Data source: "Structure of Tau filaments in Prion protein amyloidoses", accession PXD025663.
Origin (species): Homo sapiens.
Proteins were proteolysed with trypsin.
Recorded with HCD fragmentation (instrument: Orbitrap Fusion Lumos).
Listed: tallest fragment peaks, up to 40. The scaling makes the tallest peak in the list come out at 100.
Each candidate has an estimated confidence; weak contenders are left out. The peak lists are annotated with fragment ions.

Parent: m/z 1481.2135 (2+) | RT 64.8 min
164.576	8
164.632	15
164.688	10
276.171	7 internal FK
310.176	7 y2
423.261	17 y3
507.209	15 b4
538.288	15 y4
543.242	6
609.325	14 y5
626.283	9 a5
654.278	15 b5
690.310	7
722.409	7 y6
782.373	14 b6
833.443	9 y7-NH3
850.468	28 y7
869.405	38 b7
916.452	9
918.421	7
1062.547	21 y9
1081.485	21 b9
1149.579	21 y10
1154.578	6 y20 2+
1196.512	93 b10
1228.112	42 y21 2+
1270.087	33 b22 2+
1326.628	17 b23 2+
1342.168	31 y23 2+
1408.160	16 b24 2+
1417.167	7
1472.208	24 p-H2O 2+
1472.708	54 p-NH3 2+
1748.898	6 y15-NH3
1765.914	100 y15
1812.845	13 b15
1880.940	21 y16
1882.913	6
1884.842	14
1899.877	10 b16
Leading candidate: YDLDFKSPDDPSRYISPDQLADLYK
Assignment confidence: firm
Modifications: none
Chemical formula: C134H197N31O45
Calculated monoisotopic mass: 2960.4080 Da
Mass error: +1.5 ppm
Protein match: Alpha-enolase (ENO1, P06733)
Position in protein: 257-281
Species: Homo sapiens